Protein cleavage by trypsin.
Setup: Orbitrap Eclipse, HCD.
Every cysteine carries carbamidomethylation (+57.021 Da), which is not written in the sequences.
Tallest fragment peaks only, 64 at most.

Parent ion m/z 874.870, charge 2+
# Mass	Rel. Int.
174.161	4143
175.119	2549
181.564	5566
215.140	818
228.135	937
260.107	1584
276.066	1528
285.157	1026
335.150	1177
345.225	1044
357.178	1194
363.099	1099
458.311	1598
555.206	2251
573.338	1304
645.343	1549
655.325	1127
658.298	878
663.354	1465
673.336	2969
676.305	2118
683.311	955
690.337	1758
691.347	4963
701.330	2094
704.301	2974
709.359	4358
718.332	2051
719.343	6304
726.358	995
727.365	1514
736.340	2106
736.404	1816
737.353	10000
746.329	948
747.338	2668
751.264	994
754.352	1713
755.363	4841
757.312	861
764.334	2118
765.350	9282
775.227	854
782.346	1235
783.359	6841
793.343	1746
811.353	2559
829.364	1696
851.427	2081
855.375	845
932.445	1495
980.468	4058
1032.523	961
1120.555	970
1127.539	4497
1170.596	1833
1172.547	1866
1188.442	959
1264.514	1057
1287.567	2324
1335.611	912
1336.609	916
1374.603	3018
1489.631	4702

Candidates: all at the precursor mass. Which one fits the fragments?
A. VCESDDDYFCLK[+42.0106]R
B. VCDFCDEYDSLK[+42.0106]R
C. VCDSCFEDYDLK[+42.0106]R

Candidate C, VCDSCFEDYDLK[+42.0106]R.

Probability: 99%
Fragment ions: 175.119 -> y1, 260.107 -> b2, 345.225 -> y2, 363.099 -> CDS internal, 458.311 -> y3, 573.338 -> y4, 736.404 -> y5, 851.427 -> y6, 980.468 -> y7, 1127.539 -> y8, 1287.567 -> y9, 1374.603 -> y10, 1489.631 -> y11